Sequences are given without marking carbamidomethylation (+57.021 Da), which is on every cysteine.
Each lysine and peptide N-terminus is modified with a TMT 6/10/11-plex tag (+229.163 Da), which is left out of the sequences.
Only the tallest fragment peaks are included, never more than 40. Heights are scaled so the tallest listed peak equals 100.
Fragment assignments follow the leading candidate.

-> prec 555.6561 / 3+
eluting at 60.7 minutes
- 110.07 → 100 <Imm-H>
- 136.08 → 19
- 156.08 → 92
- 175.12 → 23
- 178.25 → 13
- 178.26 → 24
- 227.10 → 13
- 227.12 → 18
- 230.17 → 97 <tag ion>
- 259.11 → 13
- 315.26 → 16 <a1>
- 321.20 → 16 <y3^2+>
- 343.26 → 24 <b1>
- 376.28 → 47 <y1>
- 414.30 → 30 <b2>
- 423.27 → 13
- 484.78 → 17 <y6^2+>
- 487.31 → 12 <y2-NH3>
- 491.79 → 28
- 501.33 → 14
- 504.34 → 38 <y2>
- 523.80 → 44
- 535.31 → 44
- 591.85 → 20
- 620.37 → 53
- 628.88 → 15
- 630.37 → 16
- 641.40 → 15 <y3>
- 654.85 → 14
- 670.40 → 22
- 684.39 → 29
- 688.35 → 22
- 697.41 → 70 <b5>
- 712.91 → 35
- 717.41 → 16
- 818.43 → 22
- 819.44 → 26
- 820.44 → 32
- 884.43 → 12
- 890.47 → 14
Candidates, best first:
- LAPADPETHQK: very high
Elemental formula: C68[13C]8H123N17[15N]2O22
Calculated mass: 1663.9299 Da
Backbone bonds with an ion: 6 of 10
Precursor neutral mass: 1663.946 Da

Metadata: This sample is of Desulfitobacterium hafniense DCB-2 origin. Cell pellets sonicated, SDS-solubilised, FASP digestion with Lys-C/trypsin, TMT10plex labelling, pooled, OFF-Gel fractionation into 12 fractions; nano RP C18 LC on Orbitrap Fusion Lumos, top-speed DDA with HCD. Conditions of this sample: strain: DCB-2; material: cells; extract: OFF-Gel peptide fraction; fraction: 05. Cleaved with trypsin. Instrument and fragmentation method: Orbitrap Fusion Lumos, HCD.